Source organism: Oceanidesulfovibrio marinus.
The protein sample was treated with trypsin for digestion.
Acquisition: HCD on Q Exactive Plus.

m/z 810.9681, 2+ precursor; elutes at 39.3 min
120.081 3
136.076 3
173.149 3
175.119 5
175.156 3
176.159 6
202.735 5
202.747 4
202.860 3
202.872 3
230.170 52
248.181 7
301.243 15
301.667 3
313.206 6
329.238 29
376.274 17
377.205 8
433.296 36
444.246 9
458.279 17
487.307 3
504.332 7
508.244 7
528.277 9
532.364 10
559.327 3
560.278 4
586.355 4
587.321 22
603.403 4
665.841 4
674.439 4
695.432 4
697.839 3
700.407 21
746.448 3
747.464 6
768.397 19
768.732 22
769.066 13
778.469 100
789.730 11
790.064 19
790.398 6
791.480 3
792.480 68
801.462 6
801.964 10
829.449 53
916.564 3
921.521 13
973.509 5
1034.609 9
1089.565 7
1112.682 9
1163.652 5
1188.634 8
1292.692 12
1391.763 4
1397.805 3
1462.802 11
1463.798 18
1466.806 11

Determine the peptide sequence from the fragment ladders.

The precursor at m/z 810.9681 with charge 2+ has a neutral mass of 1619.922 Da.

y ions in order from the C-terminus, measured from water plus a proton (19.018):
y1 376.274: +357.256 = K(+229.16)
y2 433.296: +57.022 = G
y3 532.364: +99.068 = V
y4 695.432: +163.068 = Y
y5 792.480: +97.048 = P
y6 921.521: +129.041 = E
y7 1034.609: +113.088 = L/I
y8 1163.652: +129.043 = E
y9 1292.692: +129.040 = E
From the last y ion to the whole peptide (MH+): 328.24 = V with the terminal +229.16

b-ion ladder, read starting at the N-terminus, from a single proton (1.007):
b1 329.238: +328.231 = V with the terminal +229.16
b2 458.279: +129.041 = E
b3 587.321: +129.042 = E
b4 700.407: +113.086 = L/I
b5 829.449: +129.042 = E
b7 1089.565: +260.116 = a gap that could be L/I + M(+15.99), or P + Y
b8 1188.634: +99.069 = V
What is left from the last b ion to MH+ less water: 414.28 = a gap that could be G + K(+229.16)

The matching peptide is [+229.1629]-VEELEPYVGK[+229.1629]; 1619.918 Da is its calculated mass. Caveat: nothing in these steps tells L from I.

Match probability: 0.99
Peaks accounted for: {"136.08": "imm Y", "230.17": "whole tag", "301.24": "a1", "329.24": "b1", "376.27": "y1", "433.30": "y2", "458.28": "b2", "532.36": "y3", "559.33": "a3", "587.32": "b3", "695.43": "y4", "700.41": "b4", "792.48": "y5", "801.96": "precursor-18(2+)", "829.45": "b5", "921.52": "y6", "1034.61": "y7", "1089.57": "b7", "1163.65": "y8", "1188.63": "b8", "1292.69": "y9"}